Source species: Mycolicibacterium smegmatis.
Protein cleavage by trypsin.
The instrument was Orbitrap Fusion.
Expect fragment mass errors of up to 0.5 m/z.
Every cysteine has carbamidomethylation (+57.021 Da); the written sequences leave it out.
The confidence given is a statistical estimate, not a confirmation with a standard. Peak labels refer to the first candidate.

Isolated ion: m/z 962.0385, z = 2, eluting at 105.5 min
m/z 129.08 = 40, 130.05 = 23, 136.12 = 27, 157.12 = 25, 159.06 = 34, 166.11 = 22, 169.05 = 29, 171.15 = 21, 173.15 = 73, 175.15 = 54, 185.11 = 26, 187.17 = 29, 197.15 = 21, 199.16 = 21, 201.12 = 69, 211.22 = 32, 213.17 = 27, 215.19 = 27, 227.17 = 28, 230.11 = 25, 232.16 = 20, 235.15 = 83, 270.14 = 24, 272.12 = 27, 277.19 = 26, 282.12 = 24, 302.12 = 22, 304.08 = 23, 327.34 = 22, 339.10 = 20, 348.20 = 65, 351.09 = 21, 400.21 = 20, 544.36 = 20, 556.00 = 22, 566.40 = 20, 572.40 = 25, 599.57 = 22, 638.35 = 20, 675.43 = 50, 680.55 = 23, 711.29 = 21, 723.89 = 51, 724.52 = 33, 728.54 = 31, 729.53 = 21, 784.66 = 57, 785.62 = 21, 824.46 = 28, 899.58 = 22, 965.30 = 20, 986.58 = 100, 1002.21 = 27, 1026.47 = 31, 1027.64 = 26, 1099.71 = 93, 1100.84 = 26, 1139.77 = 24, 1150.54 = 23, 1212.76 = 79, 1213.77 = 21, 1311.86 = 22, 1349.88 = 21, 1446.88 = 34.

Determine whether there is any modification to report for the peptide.
Negative.

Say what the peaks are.
- y1, 175.15
- y5, 572.40
- y7, 784.66
- y8, 899.58
- y9, 986.58
- y10, 1099.71
- y11, 1212.76
- y12, 1349.88
- y12^2, 675.43
- y13, 1446.88
- y13^2, 723.89
- b2, 201.12
- b3, 348.20
- b6, 711.29
- b7, 824.46
- y1-18, 157.12
- a2, 173.15
- y7 isotope, 785.62
- y10 isotope, 1100.84
- y11 isotope, 1213.77

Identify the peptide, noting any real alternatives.
SIFEPHLLSDLVAQVVR [99%]

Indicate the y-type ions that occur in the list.
y1, y5, y7, y8, y9, y10, y11, y12 and y13.